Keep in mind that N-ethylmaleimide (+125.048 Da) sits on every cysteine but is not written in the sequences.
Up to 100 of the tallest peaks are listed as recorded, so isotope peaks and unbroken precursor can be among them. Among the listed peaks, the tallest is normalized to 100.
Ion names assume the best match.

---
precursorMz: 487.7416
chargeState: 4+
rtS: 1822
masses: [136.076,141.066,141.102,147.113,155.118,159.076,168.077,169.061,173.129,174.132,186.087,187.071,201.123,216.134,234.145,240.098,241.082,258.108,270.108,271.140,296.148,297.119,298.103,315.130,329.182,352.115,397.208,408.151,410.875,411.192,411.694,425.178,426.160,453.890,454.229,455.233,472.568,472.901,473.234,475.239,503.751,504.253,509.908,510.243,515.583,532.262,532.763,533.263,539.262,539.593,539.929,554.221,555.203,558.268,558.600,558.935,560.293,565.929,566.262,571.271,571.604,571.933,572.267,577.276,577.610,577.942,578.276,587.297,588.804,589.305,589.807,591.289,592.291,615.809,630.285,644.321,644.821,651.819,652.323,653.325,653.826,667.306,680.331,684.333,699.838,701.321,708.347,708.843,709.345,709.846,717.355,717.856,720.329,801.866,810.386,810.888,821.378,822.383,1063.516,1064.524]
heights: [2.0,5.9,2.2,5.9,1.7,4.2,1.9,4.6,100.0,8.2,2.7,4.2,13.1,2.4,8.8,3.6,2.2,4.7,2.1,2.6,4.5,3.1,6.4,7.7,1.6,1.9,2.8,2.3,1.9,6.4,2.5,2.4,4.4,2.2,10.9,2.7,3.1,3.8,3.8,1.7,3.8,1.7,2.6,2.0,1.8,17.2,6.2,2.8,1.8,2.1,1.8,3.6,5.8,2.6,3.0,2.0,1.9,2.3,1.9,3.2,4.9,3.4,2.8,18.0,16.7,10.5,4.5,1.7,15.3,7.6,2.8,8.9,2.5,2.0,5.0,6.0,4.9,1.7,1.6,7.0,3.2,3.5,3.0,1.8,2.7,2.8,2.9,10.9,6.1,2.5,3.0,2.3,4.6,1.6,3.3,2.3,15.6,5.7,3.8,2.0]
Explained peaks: 147.113 [y1], 234.145 [y2], 397.208 [y3], 454.229 [y4], 591.289 [y5], 296.148 [y5++], 720.329 [y6], 821.378 [y7], 411.192 [y7++], 1063.516 [y8], 532.262 [y8++], 588.804 [y9++], 653.325 [y10++], 717.355 [y11++], 810.386 [y13++], 201.123 [b2], 329.182 [b3], 216.134 [y2-H2O], 644.321 [y10-H2O++], 708.347 [y11-H2O++], 708.843 [y11-NH3++], 801.866 [y13-NH3++], 173.129 [a2], 159.076 [internal-GE-CO], 169.061 [internal-GE-H2O], 186.087 [internal-QG], 187.071 [internal-GE], 240.098 [internal-EQ-H2O], 258.108 [internal-EQ], 297.119 [internal-QGE-H2O], 315.130 [internal-QGE], 425.178 [internal-TEHG], 473.234 [internal-K(gg)TE], 136.076 [immonium Y], 174.132 [a2 13C], 411.694 [y7++ 13C], 455.233 [y4 13C], 532.763 [y8++ 13C], 533.263 [y8++ 13C2], 589.305 [y9++ 13C], 589.807 [y9++ 13C2], 592.291 [y5 13C], 644.821 [y10-H2O++ 13C], 653.826 [y10++ 13C], 709.345 [y11-NH3++ 13C], 709.846 [y11-NH3++ 13C2], 717.856 [y11++ 13C], 810.888 [y13++ 13C], 822.383 [y7 13C], 1064.524 [y8 13C]
Top candidate: SIQGEQELK(gg)TEHGYSK
Assignment confidence: very high, 99%
Mods: a diglycine remnant of ubiquitin on K9
Calculated monoisotopic mass: 1946.9334 Da
Bonds covered: 13 of 15
Specificity: one end was not made by the enzyme
Order not shown by the fragments: S1-I2, G4-E5

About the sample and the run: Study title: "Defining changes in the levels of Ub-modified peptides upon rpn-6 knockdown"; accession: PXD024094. Organism: Caenorhabditis elegans. Study of how proteasome loss changes ubiquitinated peptides in young adult Caenorhabditis elegans. Day-5 adult worms were fed control vector RNAi or rpn-6 RNAi, and diGly-modified peptides were enriched and quantified label-free. Conditions of this sample: material: whole worms; genotype: wild type; time: day 5 of adulthood; extract: diGly (K-ε-GG) peptide enrichment; treatment: rpn-6 RNAi. Enzymatic digestion was performed using trypsin. Instrument: Q Exactive HF; fragmentation: HCD.